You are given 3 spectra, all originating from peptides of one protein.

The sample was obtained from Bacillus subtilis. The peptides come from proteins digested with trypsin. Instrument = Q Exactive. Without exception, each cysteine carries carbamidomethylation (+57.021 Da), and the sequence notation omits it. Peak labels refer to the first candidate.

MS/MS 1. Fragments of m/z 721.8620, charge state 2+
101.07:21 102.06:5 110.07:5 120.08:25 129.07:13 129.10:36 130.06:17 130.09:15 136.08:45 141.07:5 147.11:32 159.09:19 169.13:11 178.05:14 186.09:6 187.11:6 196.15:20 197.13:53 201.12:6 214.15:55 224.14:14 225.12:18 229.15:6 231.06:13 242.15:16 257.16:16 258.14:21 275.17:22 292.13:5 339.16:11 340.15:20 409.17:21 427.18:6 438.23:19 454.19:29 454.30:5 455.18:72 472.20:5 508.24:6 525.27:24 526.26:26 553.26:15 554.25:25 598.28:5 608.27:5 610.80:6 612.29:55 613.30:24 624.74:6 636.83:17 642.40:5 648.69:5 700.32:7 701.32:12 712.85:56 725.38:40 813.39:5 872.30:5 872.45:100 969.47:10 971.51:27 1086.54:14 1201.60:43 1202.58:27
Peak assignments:
mz,ion
147.11,y1
275.17,y2
438.23,y3
525.27,y4
612.29,y5
725.38,y6
872.45,y7
971.51,y8
1086.54,y9
242.15,b2
472.20,b4
129.10,y1-18
130.09,y1-17
257.16,y2-18
258.14,y2-17
508.24,y4-17
224.14,b2-18
225.12,b2-17
339.16,b3-18
340.15,b3-17
454.19,b4-18
455.18,b4-17
553.26,b5-18
554.25,b5-17
700.32,b6-18
701.32,b6-17
101.07,a1
214.15,a2
712.85,parent-18^2
201.12,internal LS
231.06,internal DD
292.13,internal YQ
120.08,imm(F)
136.08,imm(Y)
Match: QLDDVFLSSYQK, probability 0.99

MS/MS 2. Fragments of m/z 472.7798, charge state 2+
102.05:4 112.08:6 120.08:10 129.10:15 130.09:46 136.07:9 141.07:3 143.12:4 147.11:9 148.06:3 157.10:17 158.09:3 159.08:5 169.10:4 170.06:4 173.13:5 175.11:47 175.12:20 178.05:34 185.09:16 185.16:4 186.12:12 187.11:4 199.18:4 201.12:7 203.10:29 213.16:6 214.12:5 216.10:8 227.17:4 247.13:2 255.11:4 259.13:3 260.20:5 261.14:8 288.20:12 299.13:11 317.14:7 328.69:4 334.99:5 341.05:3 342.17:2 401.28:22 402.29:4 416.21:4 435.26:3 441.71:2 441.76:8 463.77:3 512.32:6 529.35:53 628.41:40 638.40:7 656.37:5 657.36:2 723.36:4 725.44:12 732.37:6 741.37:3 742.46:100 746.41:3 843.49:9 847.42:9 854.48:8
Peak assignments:
mz,ion
175.12,y1
288.20,y2
401.28,y3
529.35,y4
628.41,y5
742.46,y6
843.49,y7
203.10,b2
317.14,b3
416.21,b4
657.36,b6
158.09,y1-17
512.32,y4-17
725.44,y6-17
185.09,b2-18
299.13,b3-18
175.11,a2
463.77,parent-18^2
186.12,internal NV-28
199.18,internal LL-28
214.12,internal NV
216.10,internal TN
227.17,internal LL
342.17,internal NVQ
Match: TTNVQLLR, probability 0.99

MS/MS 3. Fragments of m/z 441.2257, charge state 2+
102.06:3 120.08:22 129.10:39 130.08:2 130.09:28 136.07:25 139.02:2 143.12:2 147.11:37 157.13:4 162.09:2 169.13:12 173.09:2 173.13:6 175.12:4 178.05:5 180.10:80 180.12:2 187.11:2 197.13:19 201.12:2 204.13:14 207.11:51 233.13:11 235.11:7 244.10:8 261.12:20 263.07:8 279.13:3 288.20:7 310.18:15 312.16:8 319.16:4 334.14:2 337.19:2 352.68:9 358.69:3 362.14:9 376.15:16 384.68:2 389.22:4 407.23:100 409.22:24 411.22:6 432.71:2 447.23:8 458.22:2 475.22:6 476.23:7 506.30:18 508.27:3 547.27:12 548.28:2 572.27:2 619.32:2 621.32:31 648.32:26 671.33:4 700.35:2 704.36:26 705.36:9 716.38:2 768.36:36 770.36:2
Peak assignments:
mz,ion
147.11,y1
310.18,y2
407.23,y3
506.30,y4
768.36,y6
384.68,y6^2
261.12,b2
376.15,b3
475.22,b4
572.27,b5
129.10,y1-18
130.09,y1-17
389.22,y3-18
704.36,y6-64
352.68,y6-64^2
197.13,b2-64
312.16,b3-64
411.22,b4-64
447.23,a4
409.22,parent-64^2
432.71,parent-17^2
263.07,internal M[Oxidation]D
362.14,internal M[Oxidation]DV
136.07,imm(Y)
Match: LM[Oxidation]DVPYK, probability 0.99

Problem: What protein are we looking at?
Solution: Aldose 1-epimerase (galM, P39840).

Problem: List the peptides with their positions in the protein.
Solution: TTNVQLLR (42-49), LMDVPYK (209-215), QLDDVFLSSYQK (228-239).

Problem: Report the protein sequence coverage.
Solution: Coverage: 27 of 325 residues, 8%.